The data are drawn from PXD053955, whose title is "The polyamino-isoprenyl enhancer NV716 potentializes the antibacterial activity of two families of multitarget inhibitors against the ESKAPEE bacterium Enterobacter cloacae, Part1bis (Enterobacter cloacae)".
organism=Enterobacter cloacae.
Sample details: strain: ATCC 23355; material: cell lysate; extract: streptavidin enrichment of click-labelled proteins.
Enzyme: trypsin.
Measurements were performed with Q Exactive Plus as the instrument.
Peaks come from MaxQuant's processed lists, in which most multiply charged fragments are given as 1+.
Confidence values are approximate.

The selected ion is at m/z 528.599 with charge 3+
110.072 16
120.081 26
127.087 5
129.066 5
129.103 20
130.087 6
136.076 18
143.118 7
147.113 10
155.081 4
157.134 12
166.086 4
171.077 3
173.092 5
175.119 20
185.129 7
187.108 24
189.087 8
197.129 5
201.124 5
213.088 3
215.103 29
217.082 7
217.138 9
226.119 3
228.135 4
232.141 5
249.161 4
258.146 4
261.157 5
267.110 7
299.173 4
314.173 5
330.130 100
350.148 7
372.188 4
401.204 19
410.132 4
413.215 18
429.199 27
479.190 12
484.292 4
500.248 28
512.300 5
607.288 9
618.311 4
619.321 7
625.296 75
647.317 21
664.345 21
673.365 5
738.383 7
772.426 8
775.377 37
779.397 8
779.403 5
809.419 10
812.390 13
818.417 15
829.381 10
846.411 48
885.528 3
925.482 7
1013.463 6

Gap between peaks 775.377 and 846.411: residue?
The difference is 71.034, which corresponds to alanine (A), residue mass 71.037.

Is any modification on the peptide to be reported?
No reportable modification.

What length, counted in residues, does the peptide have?
Residues: 13.

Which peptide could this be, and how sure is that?
DRIDFQALPDHEK, 0.99

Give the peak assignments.
y1 = 147.113 | y3 = 413.215 | y5 = 625.296 | y6 = 738.383 | y7 = 809.419 | b4 = 500.248 | b5 = 647.317 | b6 = 775.377 | b7 = 846.411 | y1-H2O = 129.103 | y1-NH3 = 130.087 | y2-H2O = 258.146 | y5-H2O = 607.288 | b7-NH3 = 829.381 | a5 = 619.321 | a7 = 818.417 | internal PDH = 350.148 | internal PDHE = 479.190 | imm(H) = 110.072 | imm(F) = 120.081

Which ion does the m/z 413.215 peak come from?
You are looking at y3 at m/z 413.215, which corresponds to the last 3 residues (HEK), charge 1+.

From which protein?
Ribonucleoside-diphosphate reductase 1 subunit beta (nrdB, A0A144HC79), residues 59 to 71.

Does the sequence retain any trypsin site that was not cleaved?
Yes, 1: after R2.